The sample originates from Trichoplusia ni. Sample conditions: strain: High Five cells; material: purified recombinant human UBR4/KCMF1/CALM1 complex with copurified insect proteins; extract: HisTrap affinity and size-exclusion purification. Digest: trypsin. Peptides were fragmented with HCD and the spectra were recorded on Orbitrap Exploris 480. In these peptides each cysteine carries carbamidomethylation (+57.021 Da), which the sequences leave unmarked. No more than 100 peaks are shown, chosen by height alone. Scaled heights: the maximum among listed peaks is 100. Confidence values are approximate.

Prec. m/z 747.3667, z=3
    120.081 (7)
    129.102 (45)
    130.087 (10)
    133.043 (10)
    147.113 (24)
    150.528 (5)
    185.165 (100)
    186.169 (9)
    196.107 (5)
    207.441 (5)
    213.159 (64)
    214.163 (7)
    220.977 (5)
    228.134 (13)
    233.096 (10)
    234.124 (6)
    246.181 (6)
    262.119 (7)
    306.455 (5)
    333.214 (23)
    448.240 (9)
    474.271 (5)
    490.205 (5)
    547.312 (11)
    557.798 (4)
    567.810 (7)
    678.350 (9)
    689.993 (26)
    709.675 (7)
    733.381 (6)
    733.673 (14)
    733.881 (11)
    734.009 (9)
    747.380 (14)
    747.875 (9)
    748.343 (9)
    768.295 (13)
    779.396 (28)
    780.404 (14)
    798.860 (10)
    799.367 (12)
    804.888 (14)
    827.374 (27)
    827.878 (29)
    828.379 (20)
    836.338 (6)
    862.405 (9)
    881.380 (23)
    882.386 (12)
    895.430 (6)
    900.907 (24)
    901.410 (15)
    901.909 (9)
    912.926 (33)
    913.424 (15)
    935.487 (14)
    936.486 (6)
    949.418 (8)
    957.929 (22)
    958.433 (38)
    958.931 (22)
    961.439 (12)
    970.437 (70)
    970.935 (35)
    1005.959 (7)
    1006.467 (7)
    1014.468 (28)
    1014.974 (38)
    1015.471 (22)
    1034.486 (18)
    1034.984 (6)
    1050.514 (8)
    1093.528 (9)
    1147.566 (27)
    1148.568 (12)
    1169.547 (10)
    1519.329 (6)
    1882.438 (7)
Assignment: LVINFGPSQDPDGVTMVDSVK, carrying a sodium ion in place of a proton (+21.982 Da) at an undetermined site, 0.90
Species: Trichoplusia ni
Measured neutral mass: 2239.078 Da
Fragment matches: Imm-F at 120.081; y1-H2O at 129.102; y1-NH3 at 130.087; y1 at 147.113; a2 at 185.165; a2 iso1 at 186.169; b2 at 213.159; b2 iso1 at 214.163; internal-IN at 228.134; internal-TM at 233.096; internal-NF-CO at 234.124; y2 at 246.181; internal-NF at 262.119; y3 at 333.214; y4 at 448.240; internal-VINF at 474.271; y5 at 547.312; y6 at 678.350; y20 3+ at 709.675; y7 at 779.396; y7 iso1 at 780.404; y15 2+ at 798.860; y15 2+ iso1 at 799.367; y16 2+ at 827.374; y16 2+ iso1 at 827.878; y16 2+ iso2 at 828.379; y17 2+ at 900.907; y17 2+ iso1 at 901.410; y17 2+ iso2 at 901.909; y9 at 935.487; y9 iso1 at 936.486; y18-NH3 2+ at 949.418; y18 2+ at 957.929; y18 2+ iso1 at 958.433; y18 2+ iso2 at 958.931; y19-NH3 2+ at 1005.959; y19-NH3 2+ iso1 at 1006.467; y19 2+ at 1014.468; y19 2+ iso1 at 1014.974; y19 2+ iso2 at 1015.471; y10 at 1050.514; b10 at 1093.528; y11 at 1147.566; y11 iso1 at 1148.568